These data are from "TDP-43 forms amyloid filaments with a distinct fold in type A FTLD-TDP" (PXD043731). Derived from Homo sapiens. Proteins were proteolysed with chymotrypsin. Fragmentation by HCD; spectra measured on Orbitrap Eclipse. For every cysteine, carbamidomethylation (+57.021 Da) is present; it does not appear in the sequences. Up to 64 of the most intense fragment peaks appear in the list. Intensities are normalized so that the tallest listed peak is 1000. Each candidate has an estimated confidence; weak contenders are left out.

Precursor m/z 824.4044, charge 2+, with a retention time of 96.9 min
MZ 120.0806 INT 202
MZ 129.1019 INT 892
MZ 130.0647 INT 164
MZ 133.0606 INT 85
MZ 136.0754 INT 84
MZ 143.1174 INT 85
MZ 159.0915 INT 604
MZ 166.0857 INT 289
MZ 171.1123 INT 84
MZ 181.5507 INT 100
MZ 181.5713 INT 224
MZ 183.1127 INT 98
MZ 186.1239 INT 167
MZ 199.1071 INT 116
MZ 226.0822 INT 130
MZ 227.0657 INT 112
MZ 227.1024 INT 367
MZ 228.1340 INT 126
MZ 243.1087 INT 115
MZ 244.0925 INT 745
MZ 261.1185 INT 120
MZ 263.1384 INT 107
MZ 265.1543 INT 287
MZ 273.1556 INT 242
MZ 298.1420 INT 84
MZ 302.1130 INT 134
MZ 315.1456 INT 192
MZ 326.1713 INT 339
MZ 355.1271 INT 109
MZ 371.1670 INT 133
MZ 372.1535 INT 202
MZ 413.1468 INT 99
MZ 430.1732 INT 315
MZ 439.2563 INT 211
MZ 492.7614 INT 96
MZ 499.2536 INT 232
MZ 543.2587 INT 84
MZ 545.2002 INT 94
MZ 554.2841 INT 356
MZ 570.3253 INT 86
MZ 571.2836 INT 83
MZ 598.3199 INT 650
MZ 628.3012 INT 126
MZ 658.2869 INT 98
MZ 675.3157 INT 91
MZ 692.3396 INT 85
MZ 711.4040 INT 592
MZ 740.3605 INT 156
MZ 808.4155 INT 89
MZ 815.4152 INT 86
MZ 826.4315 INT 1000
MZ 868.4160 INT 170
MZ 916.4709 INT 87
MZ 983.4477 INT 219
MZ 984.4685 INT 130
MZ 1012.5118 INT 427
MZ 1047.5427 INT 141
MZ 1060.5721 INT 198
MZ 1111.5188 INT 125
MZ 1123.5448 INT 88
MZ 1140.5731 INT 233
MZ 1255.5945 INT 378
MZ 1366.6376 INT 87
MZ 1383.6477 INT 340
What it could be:
#1 SGKPEVLDWQDQVF (prob. 0.99)
Mods: none; Theoretical neutral mass: 1646.7940 Da; Precursor mass error: +0.1 ppm; Share of listed intensity explained: 68%; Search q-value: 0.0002; Protein: Zinc finger MYM-type protein 3 (ZMYM3, Q14202); Location: 599-612; Taxon: Homo sapiens; Observed mass: 1646.794 Da; Residues the ladder does not order: S1-K3, P4-E5
Ions assigned: 120.0806 imm. F, 159.0915 imm. W, 166.0857 y1, 186.1239 internal GK, 199.1071 internal PE-CO, 227.1024 internal PE, 228.1340 internal QV, 244.0925 internal QD, 265.1543 y2, 273.1556 b3, 302.1130 internal DW, 315.1456 internal WQ, 326.1713 internal PEV, 372.1535 internal QDQ, 430.1732 internal DWQ, 439.2563 internal PEVL, 499.2536 b5, 543.2587 internal LDWQ, 545.2002 internal DWQD, 554.2841 internal PEVLD, 570.3253 a6, 598.3199 b6, 628.3012 b11^2, 711.4040 b7, 740.3605 internal PEVLDW, 808.4155 b8-H2O, 826.4315 b8, 1012.5118 b9, 1123.5448 b10-NH3, 1140.5731 b10, 1255.5945 b11, 1366.6376 b12-NH3, 1383.6477 b12